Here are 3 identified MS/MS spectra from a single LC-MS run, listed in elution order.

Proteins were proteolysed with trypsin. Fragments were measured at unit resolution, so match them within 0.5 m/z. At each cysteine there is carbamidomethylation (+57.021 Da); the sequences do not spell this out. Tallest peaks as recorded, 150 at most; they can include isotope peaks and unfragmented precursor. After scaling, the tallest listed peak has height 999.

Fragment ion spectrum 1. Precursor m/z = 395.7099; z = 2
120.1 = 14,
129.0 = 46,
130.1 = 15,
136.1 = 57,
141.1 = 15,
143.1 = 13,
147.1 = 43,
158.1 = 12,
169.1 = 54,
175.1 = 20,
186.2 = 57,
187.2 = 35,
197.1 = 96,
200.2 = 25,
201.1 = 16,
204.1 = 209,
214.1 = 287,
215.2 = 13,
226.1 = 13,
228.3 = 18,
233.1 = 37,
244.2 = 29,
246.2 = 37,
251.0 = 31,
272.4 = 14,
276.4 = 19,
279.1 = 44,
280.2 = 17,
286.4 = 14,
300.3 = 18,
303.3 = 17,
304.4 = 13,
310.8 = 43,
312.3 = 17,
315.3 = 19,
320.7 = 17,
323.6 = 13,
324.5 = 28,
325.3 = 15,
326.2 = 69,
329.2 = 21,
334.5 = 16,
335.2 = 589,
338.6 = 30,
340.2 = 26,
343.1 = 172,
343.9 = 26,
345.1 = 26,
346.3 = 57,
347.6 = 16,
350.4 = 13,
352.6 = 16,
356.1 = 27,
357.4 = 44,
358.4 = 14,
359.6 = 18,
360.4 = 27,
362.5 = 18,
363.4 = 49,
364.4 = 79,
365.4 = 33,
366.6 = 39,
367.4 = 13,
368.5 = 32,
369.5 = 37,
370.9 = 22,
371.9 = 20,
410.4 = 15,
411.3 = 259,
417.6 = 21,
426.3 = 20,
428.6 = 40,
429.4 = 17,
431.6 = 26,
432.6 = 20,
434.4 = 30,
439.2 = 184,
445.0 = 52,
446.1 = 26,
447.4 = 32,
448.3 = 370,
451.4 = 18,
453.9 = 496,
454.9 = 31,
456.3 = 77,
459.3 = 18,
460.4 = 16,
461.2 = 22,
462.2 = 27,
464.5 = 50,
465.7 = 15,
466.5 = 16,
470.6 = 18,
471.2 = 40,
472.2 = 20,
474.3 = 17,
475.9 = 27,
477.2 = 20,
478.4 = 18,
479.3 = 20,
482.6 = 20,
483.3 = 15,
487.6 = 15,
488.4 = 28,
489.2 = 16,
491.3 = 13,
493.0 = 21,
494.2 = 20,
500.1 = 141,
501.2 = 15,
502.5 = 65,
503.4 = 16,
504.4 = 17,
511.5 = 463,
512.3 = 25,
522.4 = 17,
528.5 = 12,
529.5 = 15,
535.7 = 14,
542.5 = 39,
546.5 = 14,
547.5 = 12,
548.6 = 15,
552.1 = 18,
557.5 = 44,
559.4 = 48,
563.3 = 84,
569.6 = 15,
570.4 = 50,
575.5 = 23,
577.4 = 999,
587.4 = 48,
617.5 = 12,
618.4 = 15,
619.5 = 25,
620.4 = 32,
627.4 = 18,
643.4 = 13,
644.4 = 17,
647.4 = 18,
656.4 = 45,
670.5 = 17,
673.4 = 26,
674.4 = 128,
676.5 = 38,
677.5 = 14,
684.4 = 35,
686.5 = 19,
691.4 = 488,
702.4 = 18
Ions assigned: y1 +K (147.1), y2 +G (204.1), y3 +M (335.2), y4 +I (448.3), y5 +E (577.4), y6 +N (691.4), b2 +VN (214.1), b3 +E (343.1), b4 +I (456.3), b5 +M (587.4), y6-H2O (673.4), y6-NH3 (674.4), b2-NH3 (197.1), b3-NH3 (326.2), b4-NH3 (439.2)
Assignment: VNEIMGK
Match probability: 99%
Backbone bonds with an ion: 6 of 6 | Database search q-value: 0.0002

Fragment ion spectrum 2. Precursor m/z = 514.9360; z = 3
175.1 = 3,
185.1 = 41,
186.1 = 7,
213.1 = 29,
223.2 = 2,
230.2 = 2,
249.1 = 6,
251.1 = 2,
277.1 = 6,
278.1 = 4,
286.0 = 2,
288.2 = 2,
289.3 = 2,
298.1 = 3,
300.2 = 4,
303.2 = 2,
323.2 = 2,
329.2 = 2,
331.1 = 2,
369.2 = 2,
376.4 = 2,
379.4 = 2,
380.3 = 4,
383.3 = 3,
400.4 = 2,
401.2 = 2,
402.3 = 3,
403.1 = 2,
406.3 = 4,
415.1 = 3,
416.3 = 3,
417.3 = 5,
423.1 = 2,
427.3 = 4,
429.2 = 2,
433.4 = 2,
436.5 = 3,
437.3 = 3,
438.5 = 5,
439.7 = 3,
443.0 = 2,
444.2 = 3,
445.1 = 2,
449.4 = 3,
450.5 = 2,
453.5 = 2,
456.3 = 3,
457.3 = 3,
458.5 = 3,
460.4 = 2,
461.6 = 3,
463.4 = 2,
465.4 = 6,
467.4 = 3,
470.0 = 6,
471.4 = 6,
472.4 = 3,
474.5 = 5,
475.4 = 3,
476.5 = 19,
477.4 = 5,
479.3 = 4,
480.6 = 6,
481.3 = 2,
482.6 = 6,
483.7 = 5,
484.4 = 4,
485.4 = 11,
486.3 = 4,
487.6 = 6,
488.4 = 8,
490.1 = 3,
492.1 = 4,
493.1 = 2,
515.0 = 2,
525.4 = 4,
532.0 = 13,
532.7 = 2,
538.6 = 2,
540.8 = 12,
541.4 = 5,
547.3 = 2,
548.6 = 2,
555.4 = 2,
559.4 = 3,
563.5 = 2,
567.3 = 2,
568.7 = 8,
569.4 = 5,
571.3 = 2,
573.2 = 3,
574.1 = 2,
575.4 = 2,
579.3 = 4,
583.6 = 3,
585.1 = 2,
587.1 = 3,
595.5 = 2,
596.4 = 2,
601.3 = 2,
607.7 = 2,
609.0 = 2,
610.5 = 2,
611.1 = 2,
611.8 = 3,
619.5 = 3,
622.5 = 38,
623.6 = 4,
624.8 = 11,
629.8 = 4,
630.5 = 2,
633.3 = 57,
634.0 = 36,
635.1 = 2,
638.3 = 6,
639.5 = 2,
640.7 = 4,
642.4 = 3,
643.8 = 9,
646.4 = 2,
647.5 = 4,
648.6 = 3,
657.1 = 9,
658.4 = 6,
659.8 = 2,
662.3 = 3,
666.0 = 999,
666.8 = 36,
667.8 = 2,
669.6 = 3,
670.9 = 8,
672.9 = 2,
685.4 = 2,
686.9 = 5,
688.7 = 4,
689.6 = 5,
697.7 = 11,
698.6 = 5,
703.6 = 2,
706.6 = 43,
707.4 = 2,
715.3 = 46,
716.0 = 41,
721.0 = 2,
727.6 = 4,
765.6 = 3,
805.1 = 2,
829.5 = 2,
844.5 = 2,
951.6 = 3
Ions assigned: y9 2+ (622.5), y10 2+ +S (666.0), y11 2+ +V (715.3), b2 +IV (213.1), y11-H2O 2+ (706.6), a2 (185.1)
Assignment: IVSYEWGEYIKR
Match probability: 90%
Backbone bonds with an ion: 3 of 11 | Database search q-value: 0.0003

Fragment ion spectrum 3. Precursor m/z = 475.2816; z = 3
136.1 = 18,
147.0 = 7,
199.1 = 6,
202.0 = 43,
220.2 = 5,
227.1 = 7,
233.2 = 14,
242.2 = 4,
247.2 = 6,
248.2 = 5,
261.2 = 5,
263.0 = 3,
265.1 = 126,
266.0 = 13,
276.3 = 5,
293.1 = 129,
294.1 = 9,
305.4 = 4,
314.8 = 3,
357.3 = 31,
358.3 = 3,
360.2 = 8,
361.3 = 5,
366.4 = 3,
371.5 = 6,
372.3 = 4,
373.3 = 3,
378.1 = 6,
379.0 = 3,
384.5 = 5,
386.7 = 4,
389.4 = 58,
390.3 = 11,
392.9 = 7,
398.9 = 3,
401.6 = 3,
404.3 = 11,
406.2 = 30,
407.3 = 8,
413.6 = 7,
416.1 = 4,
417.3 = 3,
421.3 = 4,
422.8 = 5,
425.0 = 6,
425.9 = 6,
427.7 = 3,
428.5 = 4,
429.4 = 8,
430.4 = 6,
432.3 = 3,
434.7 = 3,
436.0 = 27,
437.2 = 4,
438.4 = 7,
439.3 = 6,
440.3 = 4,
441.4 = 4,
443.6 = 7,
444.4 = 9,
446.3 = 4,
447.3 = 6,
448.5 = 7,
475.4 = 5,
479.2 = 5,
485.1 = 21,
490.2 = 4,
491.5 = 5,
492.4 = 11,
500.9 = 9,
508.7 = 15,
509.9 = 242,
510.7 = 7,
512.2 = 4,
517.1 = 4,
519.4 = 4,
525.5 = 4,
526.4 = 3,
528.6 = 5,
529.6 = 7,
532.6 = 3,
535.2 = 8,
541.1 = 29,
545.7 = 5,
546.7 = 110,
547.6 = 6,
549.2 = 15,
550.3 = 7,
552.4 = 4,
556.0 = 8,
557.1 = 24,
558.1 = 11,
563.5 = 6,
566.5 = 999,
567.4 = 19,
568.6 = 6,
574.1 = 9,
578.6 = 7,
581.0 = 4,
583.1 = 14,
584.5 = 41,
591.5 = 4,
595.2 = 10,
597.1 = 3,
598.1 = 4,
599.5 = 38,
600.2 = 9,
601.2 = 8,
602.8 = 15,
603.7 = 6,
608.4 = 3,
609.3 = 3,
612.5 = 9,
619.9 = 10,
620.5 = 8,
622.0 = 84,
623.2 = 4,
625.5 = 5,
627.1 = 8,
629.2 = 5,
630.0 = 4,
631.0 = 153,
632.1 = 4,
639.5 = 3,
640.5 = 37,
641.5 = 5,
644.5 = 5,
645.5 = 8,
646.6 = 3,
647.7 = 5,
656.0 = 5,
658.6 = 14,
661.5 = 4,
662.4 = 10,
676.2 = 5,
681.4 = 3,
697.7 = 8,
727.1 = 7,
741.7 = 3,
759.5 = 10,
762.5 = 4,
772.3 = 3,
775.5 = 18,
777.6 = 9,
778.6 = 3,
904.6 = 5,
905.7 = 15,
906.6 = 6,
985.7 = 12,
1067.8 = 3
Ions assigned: y3 +PLK (357.3), y6 +GIL (640.5), y7 2+ +H (389.4), y10 2+ +LGA (509.9), y11 2+ +I (566.5), y12 2+ +E (631.0), b2 +YE (293.1), b3 +I (406.2), y12-H2O 2+ (622.0), a2 (265.1), y3 isotope (358.3), b3 isotope (407.3), y6 isotope (641.5)
Assignment: YEILGAHGILPLK
Match probability: 99%
Backbone bonds with an ion: 6 of 12 | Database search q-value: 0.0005